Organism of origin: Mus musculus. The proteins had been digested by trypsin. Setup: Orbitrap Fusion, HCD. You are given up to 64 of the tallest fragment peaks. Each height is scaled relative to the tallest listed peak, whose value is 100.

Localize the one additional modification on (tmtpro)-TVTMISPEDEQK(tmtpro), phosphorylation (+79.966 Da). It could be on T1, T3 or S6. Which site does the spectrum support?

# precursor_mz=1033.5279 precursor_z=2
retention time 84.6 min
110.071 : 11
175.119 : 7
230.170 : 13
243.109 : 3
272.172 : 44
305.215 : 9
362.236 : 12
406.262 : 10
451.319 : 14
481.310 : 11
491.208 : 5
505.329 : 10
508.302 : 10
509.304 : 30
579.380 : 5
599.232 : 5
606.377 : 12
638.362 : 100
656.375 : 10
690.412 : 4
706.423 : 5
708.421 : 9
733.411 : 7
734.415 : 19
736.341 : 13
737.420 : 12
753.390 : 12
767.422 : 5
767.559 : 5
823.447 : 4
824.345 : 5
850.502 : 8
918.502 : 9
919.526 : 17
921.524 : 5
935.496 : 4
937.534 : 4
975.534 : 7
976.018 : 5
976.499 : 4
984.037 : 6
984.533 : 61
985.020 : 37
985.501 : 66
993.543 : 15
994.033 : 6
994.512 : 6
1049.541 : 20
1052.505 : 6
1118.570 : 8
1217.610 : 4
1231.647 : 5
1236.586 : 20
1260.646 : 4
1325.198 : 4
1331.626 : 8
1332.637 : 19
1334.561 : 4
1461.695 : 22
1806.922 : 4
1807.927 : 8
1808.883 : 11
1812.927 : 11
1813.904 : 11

ion(s): b3 at 606.377, b4 at 737.420 and b5 at 850.502 | fits: S6 | does not fit: T3. Take b1 at 406.262, b3 at 606.377 and b4 at 737.420: this evidence fits S6 and not T1. The modification sits at S6, so the peptide is (tmtpro)-TVTMIS(ph)PEDEQK(tmtpro).

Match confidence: confident
Fragment matches: 305.215 [intact tag]; 406.262 [b1]; 451.319 [y1]; 505.329 [b2]; 579.380 [y2]; 599.232 [internal PEDEQ]; 606.377 [b3]; 690.412 [y3-18]; 708.421 [y3]; 737.420 [b4]; 823.447 [y4]; 850.502 [b5]; 919.526 [b6-98]; 984.533 [precursor-98^2]; 1049.541 [y6]; 1118.570 [y7-98]; 1231.647 [y8-98]; 1260.646 [b9-98]